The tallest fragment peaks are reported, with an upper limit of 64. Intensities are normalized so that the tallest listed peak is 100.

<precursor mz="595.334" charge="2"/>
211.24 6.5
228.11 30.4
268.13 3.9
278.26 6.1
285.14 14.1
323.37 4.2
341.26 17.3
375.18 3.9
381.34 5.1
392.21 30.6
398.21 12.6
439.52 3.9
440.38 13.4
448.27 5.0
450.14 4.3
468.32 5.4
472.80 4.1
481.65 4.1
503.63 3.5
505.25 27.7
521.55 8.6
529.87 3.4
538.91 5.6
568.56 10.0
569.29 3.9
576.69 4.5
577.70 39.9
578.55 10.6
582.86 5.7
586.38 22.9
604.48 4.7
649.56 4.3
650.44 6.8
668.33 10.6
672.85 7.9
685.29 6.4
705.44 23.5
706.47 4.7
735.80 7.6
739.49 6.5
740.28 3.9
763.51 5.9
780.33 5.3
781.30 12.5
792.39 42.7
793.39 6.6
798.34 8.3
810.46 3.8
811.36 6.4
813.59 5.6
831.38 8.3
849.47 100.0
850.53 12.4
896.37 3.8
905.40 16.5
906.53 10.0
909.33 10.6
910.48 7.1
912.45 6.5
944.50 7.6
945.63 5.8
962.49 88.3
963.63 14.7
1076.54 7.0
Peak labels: y2 at 278.26; y3 at 392.21; y4 at 505.25; y6 at 705.44; y7 at 792.39; y8 at 849.47; y9 at 962.49; y10 at 1076.54; y10^2 at 538.91; b2 at 228.11; b3 at 341.26; b4 at 398.21; b7 at 685.29; b8 at 798.34; b9 at 912.45; y3-NH3 at 375.18; y8-H2O at 831.38; y9-H2O at 944.50; b4-NH3 at 381.34; b5-NH3 at 468.32; b6-NH3 at 569.29; b7-NH3 at 668.33; y6 iso1 at 706.47; y7 iso1 at 793.39; y8 iso1 at 850.53; y9-H2O iso1 at 945.63; y9 iso1 at 963.63
Top candidate: INLGSTVLNMK (99%)
Mods: none
Formula: C51H92N14O16S
Matched intensity: 62%
Backbone bonds with an ion: 8 of 10
Measured neutral mass: 1188.653 Da
Order not fixed by the main ion series: T6-V7, M10-K11

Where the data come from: The origin of the sample is Oryza sativa. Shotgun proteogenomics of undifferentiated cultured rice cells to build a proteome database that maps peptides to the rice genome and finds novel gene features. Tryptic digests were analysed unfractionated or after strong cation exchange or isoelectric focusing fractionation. The sample: material: undifferentiated cultured cells; extract: tryptic digest. Proteins were digested with trypsin. MS instrument: LTQ Orbitrap. Fragments were measured at unit resolution, so match them within 0.5 m/z.